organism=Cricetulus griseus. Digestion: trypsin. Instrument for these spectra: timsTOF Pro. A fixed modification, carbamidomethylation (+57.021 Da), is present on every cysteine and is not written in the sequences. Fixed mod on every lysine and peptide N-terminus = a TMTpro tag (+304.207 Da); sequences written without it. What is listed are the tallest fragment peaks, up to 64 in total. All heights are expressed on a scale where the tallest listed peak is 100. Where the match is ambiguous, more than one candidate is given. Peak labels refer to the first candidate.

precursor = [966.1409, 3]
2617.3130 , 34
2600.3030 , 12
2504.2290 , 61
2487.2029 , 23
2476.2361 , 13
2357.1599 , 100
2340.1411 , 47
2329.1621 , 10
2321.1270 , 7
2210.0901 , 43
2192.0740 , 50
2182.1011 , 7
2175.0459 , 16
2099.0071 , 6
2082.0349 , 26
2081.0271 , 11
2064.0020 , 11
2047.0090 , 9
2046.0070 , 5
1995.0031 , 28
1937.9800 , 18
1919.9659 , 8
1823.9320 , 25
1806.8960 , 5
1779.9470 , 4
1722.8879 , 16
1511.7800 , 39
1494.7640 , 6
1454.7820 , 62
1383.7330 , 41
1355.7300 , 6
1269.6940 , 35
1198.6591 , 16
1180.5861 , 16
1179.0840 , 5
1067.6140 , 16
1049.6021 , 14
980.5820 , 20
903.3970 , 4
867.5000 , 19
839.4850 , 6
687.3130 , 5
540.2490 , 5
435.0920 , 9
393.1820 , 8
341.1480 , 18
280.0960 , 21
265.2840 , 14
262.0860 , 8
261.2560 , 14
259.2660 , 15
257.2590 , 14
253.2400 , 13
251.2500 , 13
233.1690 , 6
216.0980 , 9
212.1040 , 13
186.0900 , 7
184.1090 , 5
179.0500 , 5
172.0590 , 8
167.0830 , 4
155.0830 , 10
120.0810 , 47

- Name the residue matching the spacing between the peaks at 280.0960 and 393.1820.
  The observed gap, 113.0860, agrees with the residue mass of leucine or isoleucine (L/I), 113.0841.

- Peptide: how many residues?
  Residue count: 25.

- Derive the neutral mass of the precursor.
  2895.401 Da, which is the difference m/z − 1.00728 multiplied by 3.

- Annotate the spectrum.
  120.0810 → F immonium
155.0830 → internal GP
184.1090 → internal PN-CO
212.1040 → internal PN
216.0980 → internal NT
262.0860 → y2-H2O
280.0960 → y2
393.1820 → y3
540.2490 → y4
687.3130 → y5
867.5000 → b6
980.5820 → b7
1049.6021 → b8-H2O
1067.6140 → b8
1179.0840 → b21++
1198.6591 → b9
1269.6940 → b10
1383.7330 → b11
1454.7820 → b12
1494.7640 → b13-NH3
1722.8879 → b15
1806.8960 → b16-NH3
1823.9320 → b16
1919.9659 → b17-H2O
1937.9800 → b17
1995.0031 → b18
2082.0349 → b19
2182.1011 → a20
2192.0740 → b20-H2O
2210.0901 → b20
2329.1621 → a21
2340.1411 → b21-NH3
2357.1599 → b21
2476.2361 → a22
2487.2029 → b22-NH3
2504.2290 → b22
2600.3030 → b23-NH3
2617.3130 → b23

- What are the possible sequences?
  HTGPGILSMANAGPNTNGSQFFICT
Probability: 99%

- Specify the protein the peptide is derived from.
  Peptidyl-prolyl cis-trans isomerase A (PPIA, P14851), residues 92 to 116; number of other genes with the same peptide: 8.

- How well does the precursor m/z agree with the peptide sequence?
  Taking 966.1396 as the calculated m/z, the error equals +1.4 ppm.

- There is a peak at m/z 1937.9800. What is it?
  mz=1937.9800; ion=b17; description=the first 17 residues (HTGPGILSMANAGPNTN), charge 1+

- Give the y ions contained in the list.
  y2, y3, y4 and y5.